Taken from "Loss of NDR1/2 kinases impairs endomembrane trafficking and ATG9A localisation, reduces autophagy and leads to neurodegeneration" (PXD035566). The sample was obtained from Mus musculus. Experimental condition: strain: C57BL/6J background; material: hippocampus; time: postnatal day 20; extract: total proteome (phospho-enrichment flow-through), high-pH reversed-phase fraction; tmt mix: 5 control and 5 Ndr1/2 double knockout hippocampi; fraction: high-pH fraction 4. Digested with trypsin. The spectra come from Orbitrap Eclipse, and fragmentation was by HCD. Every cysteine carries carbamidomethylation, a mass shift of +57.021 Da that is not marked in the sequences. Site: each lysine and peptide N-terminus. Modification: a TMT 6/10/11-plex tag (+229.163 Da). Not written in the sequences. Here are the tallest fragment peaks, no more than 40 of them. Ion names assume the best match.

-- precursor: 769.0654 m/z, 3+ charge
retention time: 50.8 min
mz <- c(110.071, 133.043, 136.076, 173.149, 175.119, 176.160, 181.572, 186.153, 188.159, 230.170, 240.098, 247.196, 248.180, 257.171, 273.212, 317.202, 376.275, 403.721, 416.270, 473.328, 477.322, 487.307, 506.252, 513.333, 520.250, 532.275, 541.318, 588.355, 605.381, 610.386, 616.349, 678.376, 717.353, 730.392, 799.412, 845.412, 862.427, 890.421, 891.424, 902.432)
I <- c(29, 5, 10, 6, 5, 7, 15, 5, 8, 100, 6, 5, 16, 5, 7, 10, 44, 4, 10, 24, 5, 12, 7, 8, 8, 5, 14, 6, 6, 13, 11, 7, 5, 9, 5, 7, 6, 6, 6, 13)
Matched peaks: 376.275 = y1, 473.328 = y2, 532.275 = b3, 717.353 = b6, 845.412 = b7, 902.432 = b8, 520.250 = b9++, 273.212 = a1, 110.071 = imm H, 133.043 = imm C(cam), 136.076 = imm Y, 230.170 = cleaved tag
Top hit: ACAAGGQGHAM(ox)IVEAYPK (confidence 85%)
PTMs: oxidation on M11 | Calculated mass: 2304.1761 Da | Mass error: -0.7 ppm | Explained intensity: 54% | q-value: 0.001 | Source protein: Trifunctional enzyme subunit beta, mitochondrial (Hadhb, Q99JY0) | Organism: Mus musculus